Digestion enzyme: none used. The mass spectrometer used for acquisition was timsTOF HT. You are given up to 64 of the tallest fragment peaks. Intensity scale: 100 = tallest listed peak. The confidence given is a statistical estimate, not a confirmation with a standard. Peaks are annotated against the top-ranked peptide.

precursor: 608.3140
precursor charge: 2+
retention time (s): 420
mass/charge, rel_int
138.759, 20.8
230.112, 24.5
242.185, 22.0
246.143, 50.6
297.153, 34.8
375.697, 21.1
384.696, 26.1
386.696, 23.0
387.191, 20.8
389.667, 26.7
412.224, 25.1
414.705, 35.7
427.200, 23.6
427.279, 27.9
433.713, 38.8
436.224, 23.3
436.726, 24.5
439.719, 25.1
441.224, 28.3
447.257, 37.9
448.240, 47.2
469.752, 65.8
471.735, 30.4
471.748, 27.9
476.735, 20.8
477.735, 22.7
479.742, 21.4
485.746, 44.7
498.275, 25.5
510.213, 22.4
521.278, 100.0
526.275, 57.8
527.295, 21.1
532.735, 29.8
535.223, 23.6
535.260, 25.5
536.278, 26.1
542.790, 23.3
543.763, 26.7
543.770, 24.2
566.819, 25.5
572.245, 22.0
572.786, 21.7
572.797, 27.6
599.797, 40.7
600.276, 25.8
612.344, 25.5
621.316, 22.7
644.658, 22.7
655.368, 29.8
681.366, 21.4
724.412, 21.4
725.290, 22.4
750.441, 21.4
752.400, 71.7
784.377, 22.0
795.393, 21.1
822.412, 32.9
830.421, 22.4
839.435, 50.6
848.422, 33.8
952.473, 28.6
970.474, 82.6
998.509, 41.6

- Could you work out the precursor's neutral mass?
  Result 1214.613 Da; calc: (m/z − 1.00728) × 2.

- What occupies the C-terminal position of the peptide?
  Glutamine (Q)

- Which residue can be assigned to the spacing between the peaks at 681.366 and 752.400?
  Gap of 71.034 observed, consistent with residue mass 71.037 for alanine (A).

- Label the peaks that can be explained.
  y2 246.143 | y5 535.260 | y8 848.422 | y11 2+ 572.797 | b7 681.366 | b8 752.400 | b9 839.435 | b10 970.474 | b10 2+ 485.746 | y8-H2O 830.421 | y9-H2O 2+ 479.742 | b9-NH3 822.412 | b10-H2O 952.473 | b10-H2O 2+ 476.735 | b11-H2O 2+ 526.275 | a8 724.412 | parent-NH3 2+ 599.797 | internal PAQ 297.153

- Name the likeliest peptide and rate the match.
  APAQGQKASMVQ
Match probability: 0.90

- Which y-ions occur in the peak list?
  y2, y5, y8 and y11.